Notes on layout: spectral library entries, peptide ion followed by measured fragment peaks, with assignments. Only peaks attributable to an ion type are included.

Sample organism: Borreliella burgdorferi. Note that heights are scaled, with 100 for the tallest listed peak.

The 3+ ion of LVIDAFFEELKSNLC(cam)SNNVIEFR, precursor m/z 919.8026
120.081 38 imm F
133.043 7 imm C(cam)
175.119 21 y1
185.165 100 a2
213.160 67 b2
215.139 8 internal-EL-CO
228.134 15 internal-NL
229.118 23 internal-ID
243.134 10 internal-EL
259.093 10 internal-EE
277.119 17 internal-FE
295.145 9 internal-FF
300.156 30 internal-IDA
305.162 7 y2-NH3
322.188 35 y2
328.188 10 internal-VID
334.140 18 internal-DAF
399.226 13 internal-VIDA
406.162 20 internal-FEE
441.270 8 b4
447.225 9 internal-IDAF
451.231 19 y3
553.232 10 internal-FFEE
564.315 24 y4
663.383 10 y5
777.427 9 y6
891.470 10 y7
976.480 8 y16++
978.501 39 y8
1123.545 7 y18++
1124.053 13 y18++ M+1
1138.531 51 y9
1216.584 11 y20++
1217.081 23 y20++ M+1
1251.613 24 y10
1365.656 37 y11
1435.671 16 y12-NH3
1452.690 96 y12
1580.782 32 y13
1693.868 16 y14
1822.902 7 y15
1823.921 9 y15 M+1
1951.949 8 y16
Confidence: very high

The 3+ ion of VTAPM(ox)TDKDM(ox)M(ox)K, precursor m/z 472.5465
129.102 48 y1-H2O
130.086 9 y1-NH3
147.113 23 y1
173.128 23 a2
183.113 16 b2-H2O
201.123 21 b2
244.166 83 a3
254.150 7 b3-H2O
377.187 7 y3-CH4SO
461.172 6 internal-PM(ox)TD
492.212 6 y4-CH4SO
540.740 100 y9-CH4SO++
556.214 5 y4
563.733 9 y9-H2O++
572.739 91 y9++
576.259 27 y10-CH4SO++
599.252 6 y10-H2O++
608.260 12 y10++
626.783 13 y11-CH4SO++
658.784 15 y11++
799.330 8 y6
836.385 13 y7-CH4SO
900.380 12 y7
983.425 7 y8-CH4SO
1080.476 12 y9-CH4SO
1144.465 7 y9
Confidence: very high